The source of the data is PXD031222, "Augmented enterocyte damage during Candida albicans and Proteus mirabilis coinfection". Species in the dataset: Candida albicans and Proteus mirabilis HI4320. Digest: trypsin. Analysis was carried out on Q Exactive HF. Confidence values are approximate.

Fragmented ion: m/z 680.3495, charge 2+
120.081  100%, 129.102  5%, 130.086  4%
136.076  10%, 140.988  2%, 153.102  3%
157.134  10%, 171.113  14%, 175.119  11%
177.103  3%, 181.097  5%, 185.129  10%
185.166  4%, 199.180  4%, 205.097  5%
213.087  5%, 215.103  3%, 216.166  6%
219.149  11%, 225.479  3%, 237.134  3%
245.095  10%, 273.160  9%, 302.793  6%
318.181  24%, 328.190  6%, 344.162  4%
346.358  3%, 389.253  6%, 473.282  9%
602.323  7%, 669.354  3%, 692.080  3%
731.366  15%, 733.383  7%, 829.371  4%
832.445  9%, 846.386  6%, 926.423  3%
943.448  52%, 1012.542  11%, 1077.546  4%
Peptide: IGFVPDEEQGLR - firm
Molecular formula: C60H94N16O20; Precursor error: +1.0 ppm; Explained intensity: 62%; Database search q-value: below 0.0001; Source protein: Peptidase T (pepT, B4EU85); Residues: 169-180; Precursor neutral mass: 1358.684 Da; Order taken from the database: I1-G2, Q9-L11
Peak identities: {"120.08": "imm. F", "153.10": "b2-H2O+", "171.11": "b2+", "175.12": "y1+", "177.10": "GF-CO internal", "205.10": "GF internal", "213.09": "PD internal", "318.18": "b3+", "473.28": "y4+", "602.32": "y5+", "731.37": "y6+", "829.37": "y7-NH3+", "846.39": "y7+", "926.42": "y8-NH3+", "943.45": "y8+"}